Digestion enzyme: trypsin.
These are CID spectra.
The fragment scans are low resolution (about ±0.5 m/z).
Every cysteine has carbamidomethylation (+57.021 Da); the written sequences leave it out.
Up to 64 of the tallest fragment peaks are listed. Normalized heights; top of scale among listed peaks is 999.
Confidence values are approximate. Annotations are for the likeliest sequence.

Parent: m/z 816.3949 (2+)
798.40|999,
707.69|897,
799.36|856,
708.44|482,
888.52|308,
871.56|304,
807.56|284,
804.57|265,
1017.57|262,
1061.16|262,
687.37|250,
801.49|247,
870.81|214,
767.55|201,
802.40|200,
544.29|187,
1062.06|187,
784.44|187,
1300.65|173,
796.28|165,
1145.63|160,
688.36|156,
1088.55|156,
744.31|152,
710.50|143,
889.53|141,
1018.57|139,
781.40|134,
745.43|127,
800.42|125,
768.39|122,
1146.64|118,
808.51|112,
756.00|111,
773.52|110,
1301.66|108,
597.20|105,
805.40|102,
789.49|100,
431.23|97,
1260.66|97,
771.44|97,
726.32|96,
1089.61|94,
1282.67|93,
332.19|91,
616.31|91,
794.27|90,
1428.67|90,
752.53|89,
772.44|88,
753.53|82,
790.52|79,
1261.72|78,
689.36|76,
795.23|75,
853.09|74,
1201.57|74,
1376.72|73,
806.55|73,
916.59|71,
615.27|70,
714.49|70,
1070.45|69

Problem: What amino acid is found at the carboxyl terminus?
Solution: It is lysine (K).

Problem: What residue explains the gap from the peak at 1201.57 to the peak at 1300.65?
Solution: Peak-to-peak difference 99.08; matches valine (V), residue mass 99.07.

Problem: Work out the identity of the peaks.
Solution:
  332.19 y3
  431.23 y4
  801.49 y8
  888.52 y9
  1017.57 y10
  1145.63 y12
  1260.66 y13
  752.53 y16^2
  615.27 b8
  744.31 b9
  1201.57 b14
  1300.65 b15
  1428.67 b16
  784.44 y8-17
  597.20 b8-18
  726.32 b9-18
  1070.45 b13-18
  1282.67 b15-18
  544.29 b7 or y5
  1088.55 y11 or b13
  807.56 prec-18^2
  889.53 y9 M+1
  1018.57 y10 M+1
  1146.64 y12 M+1
  1261.72 y13 M+1
  1301.66 b15 M+1

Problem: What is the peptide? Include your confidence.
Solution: GAGADDGAESGSILVQGK
Posterior probability: 0.99

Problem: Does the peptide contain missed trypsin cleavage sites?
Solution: Count: 0.

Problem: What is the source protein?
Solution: Histone acetyltransferase (CHLRE_03g143907v5, A0A2K3DV20), residues 113 to 130.

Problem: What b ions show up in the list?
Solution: b8, b9, b14, b15 and b16.

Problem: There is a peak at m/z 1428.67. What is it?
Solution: The ion b16 accounts for m/z 1428.67: the first 16 residues (GAGADDGAESGSILVQ), charge 1+.